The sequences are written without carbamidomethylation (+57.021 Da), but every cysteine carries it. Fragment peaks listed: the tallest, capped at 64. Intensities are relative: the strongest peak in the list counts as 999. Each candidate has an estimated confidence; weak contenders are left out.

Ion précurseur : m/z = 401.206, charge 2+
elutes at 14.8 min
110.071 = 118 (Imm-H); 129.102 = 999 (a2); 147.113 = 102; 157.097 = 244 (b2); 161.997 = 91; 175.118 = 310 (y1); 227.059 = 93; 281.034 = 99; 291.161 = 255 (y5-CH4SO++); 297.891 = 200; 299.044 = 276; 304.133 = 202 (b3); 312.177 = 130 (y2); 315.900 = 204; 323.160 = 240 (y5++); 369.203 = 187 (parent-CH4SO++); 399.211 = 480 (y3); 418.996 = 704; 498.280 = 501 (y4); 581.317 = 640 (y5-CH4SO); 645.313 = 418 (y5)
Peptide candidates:
#1 GVM(+15.99)VSHR, probability 0.99
Share of listed intensity explained: 73% | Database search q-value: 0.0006 | Precursor neutral mass: 800.397 Da | Peptide ends: one end was not made by the enzyme | Residues whose order the peaks leave open: G1-V2

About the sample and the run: The sample comes from Mus musculus. Tibialis anterior muscles pooled per group (3-6 mice), proteins extracted and trypsin digested, diGly (K-ε-GG) peptides enriched with the PTMScan Ubiquitin Remnant Motif kit, LC-MS/MS on Orbitrap Fusion Lumos. Sample details: material: tibialis anterior muscle (pooled); extract: diGly (K-ε-GG) ubiquitin remnant peptide enrichment. Protease for the digest: trypsin. Run on Orbitrap Fusion Lumos, fragmented with HCD.